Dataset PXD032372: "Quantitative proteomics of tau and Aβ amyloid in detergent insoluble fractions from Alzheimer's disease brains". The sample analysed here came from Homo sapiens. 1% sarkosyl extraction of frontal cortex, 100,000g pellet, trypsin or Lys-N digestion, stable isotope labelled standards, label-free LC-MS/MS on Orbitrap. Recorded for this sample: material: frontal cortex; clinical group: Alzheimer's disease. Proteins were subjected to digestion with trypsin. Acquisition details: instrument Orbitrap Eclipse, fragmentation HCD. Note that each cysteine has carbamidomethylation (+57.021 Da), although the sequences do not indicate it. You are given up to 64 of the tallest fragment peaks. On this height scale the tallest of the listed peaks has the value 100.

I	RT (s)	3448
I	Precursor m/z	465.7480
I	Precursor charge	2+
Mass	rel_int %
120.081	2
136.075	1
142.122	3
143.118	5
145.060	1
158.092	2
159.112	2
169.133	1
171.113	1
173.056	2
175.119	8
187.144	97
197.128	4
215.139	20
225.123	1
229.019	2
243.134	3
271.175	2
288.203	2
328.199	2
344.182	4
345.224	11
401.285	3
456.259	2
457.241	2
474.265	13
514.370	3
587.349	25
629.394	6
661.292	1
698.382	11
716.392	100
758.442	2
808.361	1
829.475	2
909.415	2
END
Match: DGEDIILR - 0.90
Modified residues: none; Precursor error: -0.4 ppm; Cleavages seen: 6 of 7; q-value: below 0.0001; Source protein: Cerebral cavernous malformations 2 protein (CCM2, Q9BSQ5); Position in protein: 126-133; Taxon: Homo sapiens; Measured neutral mass: 929.481 Da; Residues the ladder does not order: D1-G2
Peak identities: a2 (145.060); y1-NH3 (158.092); b2 (173.056); y1 (175.119); y2-NH3 (271.175); y2 (288.203); y3 (401.285); parent-NH3²⁺ (457.241); y4 (514.370); y5 (629.394); y6 (758.442)
Likely also present: TIEIEGLR, charge 2, m/z 465.77; its peaks: b2 (215.139); b3 (344.182); y3 (345.224); y4 (474.265); y5 (587.349); y6 (716.392); y7 (829.475)